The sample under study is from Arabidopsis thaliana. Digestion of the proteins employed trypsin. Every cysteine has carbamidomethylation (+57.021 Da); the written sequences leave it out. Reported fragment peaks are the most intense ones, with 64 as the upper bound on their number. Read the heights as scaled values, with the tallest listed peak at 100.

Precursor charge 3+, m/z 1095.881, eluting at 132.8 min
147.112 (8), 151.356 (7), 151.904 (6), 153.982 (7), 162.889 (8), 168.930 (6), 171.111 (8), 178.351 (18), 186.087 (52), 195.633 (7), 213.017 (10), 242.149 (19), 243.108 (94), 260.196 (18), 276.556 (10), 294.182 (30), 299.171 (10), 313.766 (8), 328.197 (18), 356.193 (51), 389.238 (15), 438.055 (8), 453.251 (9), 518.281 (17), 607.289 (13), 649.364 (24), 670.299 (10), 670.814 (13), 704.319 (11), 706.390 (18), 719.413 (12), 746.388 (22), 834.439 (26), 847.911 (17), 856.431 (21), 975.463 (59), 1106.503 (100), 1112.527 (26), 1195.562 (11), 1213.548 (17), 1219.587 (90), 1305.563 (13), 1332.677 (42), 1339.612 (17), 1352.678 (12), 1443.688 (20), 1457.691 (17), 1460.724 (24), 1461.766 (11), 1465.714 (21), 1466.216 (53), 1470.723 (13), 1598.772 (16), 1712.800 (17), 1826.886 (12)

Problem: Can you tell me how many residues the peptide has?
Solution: 31 residues in total.

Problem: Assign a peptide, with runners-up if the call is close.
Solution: NAGLPPVGPSLADYDTSGLQIIMNDDLEELK
Est. probability: 0.99

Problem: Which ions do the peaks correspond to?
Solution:
ion	m/z
y1+	147.11
y2+	260.20
y3+	389.24
y4+	518.28
y6+	746.39
y8+	975.46
y9+	1106.50
y10+	1219.59
y11+	1332.68
y12+	1460.72
y27++	1465.71
b2+	186.09
b3+	243.11
b4+	356.19
b5+	453.25
b7+	649.36
b8+	706.39
b14+	1352.68
b18+	1712.80
y12-NH3+	1443.69
a4+	328.20
internal GL	171.11
internal LQ	242.15
internal PPV	294.18
internal GLQ	299.17
y27++ iso1	1466.22

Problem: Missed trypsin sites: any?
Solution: None present.